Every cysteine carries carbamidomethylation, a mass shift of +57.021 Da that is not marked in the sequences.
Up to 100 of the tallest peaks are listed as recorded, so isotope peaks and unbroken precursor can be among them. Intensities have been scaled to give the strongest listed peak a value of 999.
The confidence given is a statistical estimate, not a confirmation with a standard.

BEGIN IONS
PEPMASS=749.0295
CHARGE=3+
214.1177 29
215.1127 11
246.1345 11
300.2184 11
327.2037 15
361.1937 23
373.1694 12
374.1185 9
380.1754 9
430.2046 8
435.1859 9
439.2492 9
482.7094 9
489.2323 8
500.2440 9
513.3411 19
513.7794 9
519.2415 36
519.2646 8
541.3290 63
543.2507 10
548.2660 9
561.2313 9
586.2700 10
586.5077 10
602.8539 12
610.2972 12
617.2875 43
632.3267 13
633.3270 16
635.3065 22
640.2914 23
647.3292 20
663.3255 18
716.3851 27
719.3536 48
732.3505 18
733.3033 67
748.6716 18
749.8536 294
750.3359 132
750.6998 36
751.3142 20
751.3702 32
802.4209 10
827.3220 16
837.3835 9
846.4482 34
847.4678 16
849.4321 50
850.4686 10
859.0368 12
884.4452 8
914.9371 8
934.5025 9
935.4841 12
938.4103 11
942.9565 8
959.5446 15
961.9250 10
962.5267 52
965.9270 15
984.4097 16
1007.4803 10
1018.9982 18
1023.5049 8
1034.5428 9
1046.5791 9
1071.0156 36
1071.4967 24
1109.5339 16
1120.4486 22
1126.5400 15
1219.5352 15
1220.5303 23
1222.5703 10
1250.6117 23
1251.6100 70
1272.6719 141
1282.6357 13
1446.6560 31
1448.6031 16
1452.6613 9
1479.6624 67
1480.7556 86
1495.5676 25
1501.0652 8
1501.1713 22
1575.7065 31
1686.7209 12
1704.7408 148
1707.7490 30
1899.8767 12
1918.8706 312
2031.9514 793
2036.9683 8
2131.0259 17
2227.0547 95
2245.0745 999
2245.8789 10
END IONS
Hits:
  NVLK[hydroxyisobutyryl]EENIVHSYPCDWR (90%)
Chemical formula: C99H149N27O31S
Precursor error: +1.5 ppm
Share of listed intensity explained: 56%
Bonds covered: 10 of 16
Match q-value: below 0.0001
Source protein: Isoleucine--tRNA ligase, mitochondrial (Iars2, Q8BIJ6)
Protein's organism: Mus musculus
Order not fixed by the main ion series: N7-I8, H10-Y12, P13-D15, W16-R17
Annotation: 214.1177 [b2], 327.2037 [b3], 361.1937 [y2], 513.3411 [a4], 513.7794 [b8(2+)], 541.3290 [b4], 640.2914 [y14(3+)], 733.3033 [y5], 942.9565 [b15(2+)], 1007.4803 [y15-H2O(2+)], 1120.4486 [y8], 1219.5352 [y9], 1446.6560 [y11], 1575.7065 [y12], 1686.7209 [y13-H2O], 1704.7408 [y13], 1918.8706 [y14], 2031.9514 [y15], 2131.0259 [y16], 2245.0745 [precursor]

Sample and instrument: The biological material was derived from Mus musculus. Sample conditions: material: kidney. enzyme=trypsin. Spectra were acquired on timsTOF Pro. The software merged each recognised isotope cluster into one peak at charge 1.